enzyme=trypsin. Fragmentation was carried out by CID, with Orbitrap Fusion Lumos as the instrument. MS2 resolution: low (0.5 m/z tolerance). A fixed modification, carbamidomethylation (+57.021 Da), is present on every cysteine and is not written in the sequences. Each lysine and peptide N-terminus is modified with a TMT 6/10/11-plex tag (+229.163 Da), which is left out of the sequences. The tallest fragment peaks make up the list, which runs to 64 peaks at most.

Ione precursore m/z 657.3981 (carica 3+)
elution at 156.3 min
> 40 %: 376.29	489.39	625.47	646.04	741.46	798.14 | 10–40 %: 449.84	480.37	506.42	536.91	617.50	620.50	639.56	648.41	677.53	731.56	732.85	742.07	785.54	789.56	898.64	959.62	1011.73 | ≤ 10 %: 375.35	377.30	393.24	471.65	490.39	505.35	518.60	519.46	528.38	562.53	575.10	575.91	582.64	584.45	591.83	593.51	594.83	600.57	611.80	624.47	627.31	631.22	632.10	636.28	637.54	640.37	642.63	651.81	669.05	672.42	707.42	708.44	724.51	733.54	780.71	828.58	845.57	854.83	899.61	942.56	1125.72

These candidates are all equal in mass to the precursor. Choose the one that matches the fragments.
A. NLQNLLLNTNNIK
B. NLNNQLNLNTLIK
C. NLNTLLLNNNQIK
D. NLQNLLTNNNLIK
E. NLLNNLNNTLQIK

Chosen: C (NLNTLLLNNNQIK).

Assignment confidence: 99%
Peak annotations: 376.29 is y1, 489.39 is y2, 617.50 is y3, 731.56 is y4, 845.57 is y5, 959.62 is y6, 480.37 is y6++, 536.91 is y7++, 593.51 is y8++, 672.42 is b4, 785.54 is b5, 898.64 is b6, 449.84 is b6++, 1011.73 is b7, 506.42 is b7++, 1125.72 is b8, 620.50 is b9++, 677.53 is b10++, 741.46 is b11++, 798.14 is b12++, 828.58 is y5-NH3, 942.56 is y6-NH3, 377.30 is y1 13C, 490.39 is y2 13C, 899.61 is b6 13C